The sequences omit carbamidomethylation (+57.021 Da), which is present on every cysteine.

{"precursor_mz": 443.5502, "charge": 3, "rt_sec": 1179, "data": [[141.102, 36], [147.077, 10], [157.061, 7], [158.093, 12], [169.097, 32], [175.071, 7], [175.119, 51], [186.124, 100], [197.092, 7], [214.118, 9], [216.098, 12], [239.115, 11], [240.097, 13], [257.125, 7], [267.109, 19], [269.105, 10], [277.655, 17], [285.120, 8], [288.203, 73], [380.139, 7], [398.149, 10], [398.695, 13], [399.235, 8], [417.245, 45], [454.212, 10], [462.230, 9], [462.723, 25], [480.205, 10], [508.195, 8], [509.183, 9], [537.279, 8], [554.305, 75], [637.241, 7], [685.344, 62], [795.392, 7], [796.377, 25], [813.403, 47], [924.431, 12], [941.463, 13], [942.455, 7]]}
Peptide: NVSSQQMHEIR (high)
Elemental formula: C53H89N19O19S | Calculated mass: 1327.6303 Da | Precursor mass error: -1.1 ppm | Backbone bonds with an ion: 8 of 10 | Protein match: 60S acidic ribosomal protein P0 (MMYC01_207371, A0A175VXJ7) | Protein's organism: Madurella mycetomatis | Measured neutral mass: 1327.629 Da | Residues whose order the peaks leave open: N1-V2
Explained peaks:
175.119,y1
288.203,y2
417.245,y3
554.305,y4
277.655,y4^2+
685.344,y5
813.403,y6
941.463,y7
214.118,b2
158.093,y1-NH3
399.235,y3-H2O
537.279,y4-NH3
795.392,y6-H2O
796.377,y6-NH3
398.695,y6-NH3^2+
924.431,y7-NH3
462.230,y7-H2O^2+
462.723,y7-NH3^2+
197.092,b2-NH3
186.124,a2
147.077,internal-SS-CO
157.061,internal-SS-H2O
175.071,internal-SS
216.098,internal-SQ
239.115,internal-HE-CO
257.125,internal-QQ
267.109,internal-HE
269.105,internal-MH
380.139,internal-MHE-H2O
398.149,internal-MHE

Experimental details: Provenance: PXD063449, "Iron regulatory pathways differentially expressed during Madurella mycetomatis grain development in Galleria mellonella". Sample origin: Madurella mycetomatis. The sample: strain: MM55; material: mycelia; treatment: iron limitation; time: 7 days; medium: iron-deplete yeast nitrogen base with glucose and glutamine, pH 6.5; extract: SDS lysate, FASP tryptic digest. Proteins were subjected to digestion with trypsin. Mass spectrometer Q Exactive, fragmentation HCD.